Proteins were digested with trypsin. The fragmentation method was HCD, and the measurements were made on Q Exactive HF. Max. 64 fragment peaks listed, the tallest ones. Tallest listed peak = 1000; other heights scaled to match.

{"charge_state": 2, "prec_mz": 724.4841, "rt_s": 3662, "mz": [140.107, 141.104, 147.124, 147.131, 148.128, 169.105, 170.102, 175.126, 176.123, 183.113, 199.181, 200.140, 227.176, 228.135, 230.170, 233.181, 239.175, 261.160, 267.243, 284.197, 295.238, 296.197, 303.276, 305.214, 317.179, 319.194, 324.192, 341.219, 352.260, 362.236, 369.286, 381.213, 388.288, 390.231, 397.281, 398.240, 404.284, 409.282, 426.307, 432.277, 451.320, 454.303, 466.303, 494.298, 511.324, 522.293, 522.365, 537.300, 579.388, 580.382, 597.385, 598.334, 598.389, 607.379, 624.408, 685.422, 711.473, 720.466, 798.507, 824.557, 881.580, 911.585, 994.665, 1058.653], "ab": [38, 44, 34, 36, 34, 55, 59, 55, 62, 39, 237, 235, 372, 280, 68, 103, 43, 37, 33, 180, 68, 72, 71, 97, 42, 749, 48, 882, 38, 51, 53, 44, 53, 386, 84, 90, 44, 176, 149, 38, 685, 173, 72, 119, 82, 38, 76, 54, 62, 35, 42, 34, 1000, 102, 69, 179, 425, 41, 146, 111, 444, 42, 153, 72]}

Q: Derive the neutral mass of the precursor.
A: M = (m/z − 1.00728) × 2 = 1446.954 Da.

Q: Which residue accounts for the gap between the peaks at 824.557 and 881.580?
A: Gap: 57.023 | Match: glycine (G) | Residue mass: 57.021

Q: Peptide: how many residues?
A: 10 residues long.

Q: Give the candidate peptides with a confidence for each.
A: LLNILGLIFK(+304.21), firm

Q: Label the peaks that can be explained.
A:
| m/z | ion |
|---|---|
| 199.18 | a2 |
| 200.14 | int(LN-28) |
| 227.18 | b2 |
| 228.14 | int(LN) |
| 261.16 | int(IF) |
| 284.20 | int(ILG) |
| 305.21 | tag ion |
| 324.19 | b3-17 |
| 341.22 | b3 |
| 397.28 | int(ILGL) |
| 398.24 | int(NILG) |
| 426.31 | a4 |
| 451.32 | y1 |
| 454.30 | b4 |
| 580.38 | y2-18 |
| 598.39 | y2 |
| 607.38 | b6-17 |
| 624.41 | b6 |
| 711.47 | y3 |
| 720.47 | b7-17 |
| 824.56 | y4 |
| 881.58 | y5 |
| 994.67 | y6 |